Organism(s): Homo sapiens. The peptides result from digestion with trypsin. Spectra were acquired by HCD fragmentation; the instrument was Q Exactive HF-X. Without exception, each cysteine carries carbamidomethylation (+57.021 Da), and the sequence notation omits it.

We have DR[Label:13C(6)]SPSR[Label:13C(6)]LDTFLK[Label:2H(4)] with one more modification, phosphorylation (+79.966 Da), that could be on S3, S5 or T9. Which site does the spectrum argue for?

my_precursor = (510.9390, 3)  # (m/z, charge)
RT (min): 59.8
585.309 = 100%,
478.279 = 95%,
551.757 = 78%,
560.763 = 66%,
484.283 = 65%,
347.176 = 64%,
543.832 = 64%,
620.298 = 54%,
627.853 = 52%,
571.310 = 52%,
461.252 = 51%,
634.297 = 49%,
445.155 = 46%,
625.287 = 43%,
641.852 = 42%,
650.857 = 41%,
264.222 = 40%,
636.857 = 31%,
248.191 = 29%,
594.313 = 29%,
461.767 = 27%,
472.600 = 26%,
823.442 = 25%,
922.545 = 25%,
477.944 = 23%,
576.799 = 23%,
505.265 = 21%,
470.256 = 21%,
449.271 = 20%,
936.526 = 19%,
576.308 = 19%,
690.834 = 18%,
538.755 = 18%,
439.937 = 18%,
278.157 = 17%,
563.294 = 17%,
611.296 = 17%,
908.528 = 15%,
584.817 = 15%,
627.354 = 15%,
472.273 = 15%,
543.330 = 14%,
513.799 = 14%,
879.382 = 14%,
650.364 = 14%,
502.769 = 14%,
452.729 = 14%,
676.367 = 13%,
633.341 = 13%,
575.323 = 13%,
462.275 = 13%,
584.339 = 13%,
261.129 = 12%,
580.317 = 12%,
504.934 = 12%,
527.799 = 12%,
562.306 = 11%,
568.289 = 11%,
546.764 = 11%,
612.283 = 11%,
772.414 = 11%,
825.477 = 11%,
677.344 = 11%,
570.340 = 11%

The residue carrying it is S3: DR[Label:13C(6)]S[Phospho]PSR[Label:13C(6)]LDTFLK[Label:2H(4)]. On the basis of b3 at 445.155 and y9²⁺ at 543.832, the site that fits is S3, not S5. Putting the modification on S3 matches b3 at 445.155, y9²⁺ at 543.832 and y5 at 627.354; putting it on T9 does not.

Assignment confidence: 0.98
Fragment assignments:
b2-NH3: 261.129
y2: 264.222
b2: 278.157
b3-H3PO4: 347.176
b3: 445.155
b7²⁺: 452.729
b8-H3PO4²⁺: 461.252
p-H3PO4³⁺: 478.279
p-H2O³⁺: 504.934
p-NH3³⁺: 505.265
y9²⁺: 543.832
b9-H2O²⁺: 551.757
b9²⁺: 560.763
PSR[Label:13C(6)]LD internal: 575.323
b10-H3PO4²⁺: 585.309
b10-H2O²⁺: 625.287
y5: 627.354
b10²⁺: 634.297
b11-H3PO4²⁺: 641.852
PSR[Label:13C(6)]LDT internal: 676.367
b11²⁺: 690.834